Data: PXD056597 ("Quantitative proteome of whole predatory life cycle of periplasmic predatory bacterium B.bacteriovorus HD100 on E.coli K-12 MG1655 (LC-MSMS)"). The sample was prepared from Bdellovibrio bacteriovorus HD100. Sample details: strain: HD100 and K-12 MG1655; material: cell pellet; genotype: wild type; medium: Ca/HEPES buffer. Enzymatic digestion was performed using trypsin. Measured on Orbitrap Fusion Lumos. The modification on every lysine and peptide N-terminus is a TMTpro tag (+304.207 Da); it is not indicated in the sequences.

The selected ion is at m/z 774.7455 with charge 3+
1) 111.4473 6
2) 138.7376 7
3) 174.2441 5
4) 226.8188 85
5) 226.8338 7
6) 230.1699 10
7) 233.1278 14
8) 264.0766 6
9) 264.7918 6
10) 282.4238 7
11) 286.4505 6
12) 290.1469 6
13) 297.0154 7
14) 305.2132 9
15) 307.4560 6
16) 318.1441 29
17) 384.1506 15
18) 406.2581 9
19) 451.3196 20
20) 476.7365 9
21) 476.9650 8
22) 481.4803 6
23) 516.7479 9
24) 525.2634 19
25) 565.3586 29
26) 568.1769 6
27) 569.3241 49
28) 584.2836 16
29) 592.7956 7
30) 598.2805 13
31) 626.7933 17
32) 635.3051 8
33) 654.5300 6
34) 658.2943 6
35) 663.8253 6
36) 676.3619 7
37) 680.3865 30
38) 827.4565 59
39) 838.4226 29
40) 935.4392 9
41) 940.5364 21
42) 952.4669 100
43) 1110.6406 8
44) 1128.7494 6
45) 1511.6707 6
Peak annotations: y1 +K (451.3196), y2 +N (565.3586), y3 +D (680.3865), y4 +F (827.4565), y5 +I (940.5364), y7 +GL (1110.6406), b1 +T (406.2581), b2 +Y (569.3241), b5 +PGD (838.4226), b6 +N (952.4669), b6-17 (935.4392), int. YPG (318.1441), int. PGDN (384.1506), cleaved tag (305.2132)
Candidate sequences: {"TYPGDNPYGLIFDNK": 0.99}
Mods: only the fixed ones
Precursor error: -1.8 ppm
Cleavages seen: 10 of 14
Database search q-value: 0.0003
Measured neutral mass: 2321.215 Da
Order taken from the database: P3-D5, P7-Y8, G9-L10